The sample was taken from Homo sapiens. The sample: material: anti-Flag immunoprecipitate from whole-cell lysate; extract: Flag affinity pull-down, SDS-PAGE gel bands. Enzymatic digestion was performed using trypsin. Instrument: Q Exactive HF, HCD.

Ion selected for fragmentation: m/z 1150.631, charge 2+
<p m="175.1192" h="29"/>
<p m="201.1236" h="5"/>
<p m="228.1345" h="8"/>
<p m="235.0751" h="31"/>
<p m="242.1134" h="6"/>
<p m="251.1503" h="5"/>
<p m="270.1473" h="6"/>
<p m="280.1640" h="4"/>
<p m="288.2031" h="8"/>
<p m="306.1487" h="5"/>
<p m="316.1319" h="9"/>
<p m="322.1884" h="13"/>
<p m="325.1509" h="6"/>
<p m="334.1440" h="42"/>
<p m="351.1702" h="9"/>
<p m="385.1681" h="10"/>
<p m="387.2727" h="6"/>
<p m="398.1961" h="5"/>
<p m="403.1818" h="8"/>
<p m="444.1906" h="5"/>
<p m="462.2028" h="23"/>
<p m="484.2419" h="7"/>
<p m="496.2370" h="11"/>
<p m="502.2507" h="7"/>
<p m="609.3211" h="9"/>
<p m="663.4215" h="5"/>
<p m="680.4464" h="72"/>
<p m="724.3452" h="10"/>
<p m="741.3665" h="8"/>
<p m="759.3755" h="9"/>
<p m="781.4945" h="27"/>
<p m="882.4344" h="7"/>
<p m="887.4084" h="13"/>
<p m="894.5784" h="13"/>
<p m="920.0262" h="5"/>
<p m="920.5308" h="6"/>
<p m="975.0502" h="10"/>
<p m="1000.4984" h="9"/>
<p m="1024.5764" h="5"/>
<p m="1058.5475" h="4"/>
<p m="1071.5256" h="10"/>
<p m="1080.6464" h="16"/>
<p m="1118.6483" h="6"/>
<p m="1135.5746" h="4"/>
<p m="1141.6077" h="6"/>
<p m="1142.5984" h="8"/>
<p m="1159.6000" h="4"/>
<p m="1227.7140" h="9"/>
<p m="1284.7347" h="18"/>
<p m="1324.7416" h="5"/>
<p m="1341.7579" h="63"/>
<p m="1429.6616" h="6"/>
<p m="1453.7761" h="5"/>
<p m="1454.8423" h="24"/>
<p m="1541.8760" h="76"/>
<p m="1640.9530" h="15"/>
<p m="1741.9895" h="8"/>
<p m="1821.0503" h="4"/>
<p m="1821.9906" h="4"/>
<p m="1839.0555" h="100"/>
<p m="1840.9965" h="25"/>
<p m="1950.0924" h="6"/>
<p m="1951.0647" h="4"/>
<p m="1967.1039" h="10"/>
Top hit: M(ox)SVQPTVSLGGFE(cam)ITPPVVLR
Confidence in the match: fairly high
Mods: oxidation on M1 and carbamidomethylation on E13; Calculated monoisotopic mass: 2299.2246 Da; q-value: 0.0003; Protein match: Nucleophosmin (NPM1, P06748); Location: 81-101; Species: Homo sapiens; Neutral mass: 2299.247 Da; Residues whose order the peaks leave open: M1-S2, P16-V18
Explained peaks:
<p m="175.1192" h="29"/> [y1+]
<p m="201.1236" h="5"/> [TV internal]
<p m="228.1345" h="8"/> [VQ internal]
<p m="235.0751" h="31"/> [b2+]
<p m="242.1134" h="6"/> [unknown]
<p m="251.1503" h="5"/> [unknown]
<p m="270.1473" h="6"/> [b3-CH4SO+]
<p m="280.1640" h="4"/> [unknown]
<p m="288.2031" h="8"/> [y2+]
<p m="306.1487" h="5"/> [a3+]
<p m="316.1319" h="9"/> [b3-H2O+]
<p m="322.1884" h="13"/> [unknown]
<p m="325.1509" h="6"/> [unknown]
<p m="334.1440" h="42"/> [b3+]
<p m="351.1702" h="9"/> [unknown]
<p m="385.1681" h="10"/> [unknown]
<p m="387.2727" h="6"/> [y3+]
<p m="398.1961" h="5"/> [unknown]
<p m="403.1818" h="8"/> [unknown]
<p m="444.1906" h="5"/> [b4-H2O+]
<p m="462.2028" h="23"/> [b4+]
<p m="484.2419" h="7"/> [unknown]
<p m="496.2370" h="11"/> [unknown]
<p m="502.2507" h="7"/> [unknown]
<p m="609.3211" h="9"/> [unknown]
<p m="663.4215" h="5"/> [y6-NH3+]
<p m="680.4464" h="72"/> [y6+]
<p m="724.3452" h="10"/> [unknown]
<p m="741.3665" h="8"/> [b7-H2O+]
<p m="759.3755" h="9"/> [b7+]
<p m="781.4945" h="27"/> [y7+]
<p m="882.4344" h="7"/> [unknown]
<p m="887.4084" h="13"/> [unknown]
<p m="894.5784" h="13"/> [y8+]
<p m="920.0262" h="5"/> [y17++]
<p m="920.5308" h="6"/> [y17++ isotope]
<p m="975.0502" h="10"/> [y18-H2O++]
<p m="1000.4984" h="9"/> [unknown]
<p m="1024.5764" h="5"/> [y19-H2O++]
<p m="1058.5475" h="4"/> [unknown]
<p m="1071.5256" h="10"/> [unknown]
<p m="1080.6464" h="16"/> [y9+]
<p m="1118.6483" h="6"/> [unknown]
<p m="1135.5746" h="4"/> [unknown]
<p m="1141.6077" h="6"/> [parent-H2O++]
<p m="1142.5984" h="8"/> [unknown]
<p m="1159.6000" h="4"/> [unknown]
<p m="1227.7140" h="9"/> [y10+]
<p m="1284.7347" h="18"/> [y11+]
<p m="1324.7416" h="5"/> [y12-NH3+]
<p m="1341.7579" h="63"/> [y12+]
<p m="1429.6616" h="6"/> [unknown]
<p m="1453.7761" h="5"/> [unknown]
<p m="1454.8423" h="24"/> [y13+]
<p m="1541.8760" h="76"/> [y14+]
<p m="1640.9530" h="15"/> [y15+]
<p m="1741.9895" h="8"/> [y16+]
<p m="1821.0503" h="4"/> [unknown]
<p m="1821.9906" h="4"/> [unknown]
<p m="1839.0555" h="100"/> [y17+]
<p m="1840.9965" h="25"/> [unknown]
<p m="1950.0924" h="6"/> [y18-NH3+]
<p m="1951.0647" h="4"/> [unknown]
<p m="1967.1039" h="10"/> [y18+]